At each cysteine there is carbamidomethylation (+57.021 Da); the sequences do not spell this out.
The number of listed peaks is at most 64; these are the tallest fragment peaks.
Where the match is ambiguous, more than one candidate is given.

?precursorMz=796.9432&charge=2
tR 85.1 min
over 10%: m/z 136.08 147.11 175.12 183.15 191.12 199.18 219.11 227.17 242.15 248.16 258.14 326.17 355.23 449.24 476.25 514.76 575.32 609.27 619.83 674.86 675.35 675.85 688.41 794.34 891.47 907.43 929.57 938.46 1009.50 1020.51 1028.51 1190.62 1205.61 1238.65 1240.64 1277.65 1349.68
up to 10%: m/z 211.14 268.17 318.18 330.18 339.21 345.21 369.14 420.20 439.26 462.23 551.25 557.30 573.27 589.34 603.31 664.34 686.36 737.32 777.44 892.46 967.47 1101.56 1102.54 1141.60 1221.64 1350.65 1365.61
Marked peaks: y(11) at 1238.65, a(2) at 199.18, y(2) at 248.16, b(2) at 227.17, y(1) at 147.11, y(9) at 1028.51, y(12)-H2O(2+) at 674.86, y(8) at 891.47, y(12)-NH3(2+) iso1 at 675.85, y(12)-NH3(2+) at 675.35, b(3) at 355.23, y(9)(2+) at 514.76, y(12)-NH3 at 1349.68, y(11)(2+) at 619.83, b(8) at 929.57, y(5) at 551.25, y(11)-NH3 at 1221.64, y(10) at 1141.60, y(4) at 420.20, y(6) at 664.34
Peptide candidates:
- ILQPIHNLLMGDTK (confidence 0.99)
Chemical formula: C71H121N19O20S | Explained intensity: 33% | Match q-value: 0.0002 | Protein's organism: Homo sapiens | Precursor neutral mass: 1591.872 Da | Residues the ladder does not order: N7-L8, G11-D12

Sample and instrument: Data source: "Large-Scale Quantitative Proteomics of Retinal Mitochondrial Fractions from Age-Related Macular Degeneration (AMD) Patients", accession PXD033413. organism=Homo sapiens. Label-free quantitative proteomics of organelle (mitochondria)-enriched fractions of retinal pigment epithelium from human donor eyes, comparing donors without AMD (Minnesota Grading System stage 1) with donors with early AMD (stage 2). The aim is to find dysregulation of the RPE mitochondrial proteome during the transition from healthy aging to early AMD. The sample: material: retinal pigment epithelium, organelle-enriched fraction; clinical group: early AMD (Minnesota Grading System stage 2). Proteins were digested with trypsin. Which instrument? Orbitrap Fusion Lumos.